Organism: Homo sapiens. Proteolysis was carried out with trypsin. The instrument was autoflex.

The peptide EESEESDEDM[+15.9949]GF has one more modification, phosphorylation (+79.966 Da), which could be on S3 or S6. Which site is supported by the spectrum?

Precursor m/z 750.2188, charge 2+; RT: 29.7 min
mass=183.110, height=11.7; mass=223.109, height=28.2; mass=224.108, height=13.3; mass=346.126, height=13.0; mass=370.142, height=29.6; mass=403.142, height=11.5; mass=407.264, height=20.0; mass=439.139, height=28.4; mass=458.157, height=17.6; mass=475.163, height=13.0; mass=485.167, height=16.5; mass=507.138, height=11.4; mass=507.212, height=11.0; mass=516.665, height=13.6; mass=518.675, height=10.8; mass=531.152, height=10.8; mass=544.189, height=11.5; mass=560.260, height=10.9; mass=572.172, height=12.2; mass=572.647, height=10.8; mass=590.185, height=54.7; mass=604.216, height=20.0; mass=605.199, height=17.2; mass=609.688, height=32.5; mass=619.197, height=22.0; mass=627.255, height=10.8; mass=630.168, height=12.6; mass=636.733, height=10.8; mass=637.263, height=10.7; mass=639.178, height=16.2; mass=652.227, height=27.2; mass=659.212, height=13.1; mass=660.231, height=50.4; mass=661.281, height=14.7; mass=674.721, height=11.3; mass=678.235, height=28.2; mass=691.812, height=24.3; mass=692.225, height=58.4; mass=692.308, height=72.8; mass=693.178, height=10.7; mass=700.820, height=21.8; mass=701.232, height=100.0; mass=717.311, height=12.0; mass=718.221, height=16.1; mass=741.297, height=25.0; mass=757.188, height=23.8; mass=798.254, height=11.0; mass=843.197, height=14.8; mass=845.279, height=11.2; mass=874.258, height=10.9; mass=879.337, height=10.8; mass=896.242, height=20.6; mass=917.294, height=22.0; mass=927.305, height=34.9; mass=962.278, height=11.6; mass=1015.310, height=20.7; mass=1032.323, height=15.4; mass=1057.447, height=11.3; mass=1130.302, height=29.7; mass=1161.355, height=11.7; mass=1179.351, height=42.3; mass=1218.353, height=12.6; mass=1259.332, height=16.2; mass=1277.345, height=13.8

Site: S6. Peptide: EESEES[+79.9663]DEDM[+15.9949]GF. What is seen for b3 at 346.126, b5 at 604.216 and y7 at 896.242 fits S6 and does not fit S3.

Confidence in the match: confident, 99%
Fragment ions:
223.11: y2
346.13: b3
370.14: y3
475.16: b4
485.17: y4
507.14: DEDM[+15.9949] internal
604.22: b5
701.23: precursor-H3PO4^2
798.25: y7-H3PO4
896.24: y7
917.29: b8-H3PO4
927.31: y8-H3PO4
1032.32: b9-H3PO4
1130.30: b9
1179.35: b10-H3PO4
1259.33: b10-H2O
1277.35: b10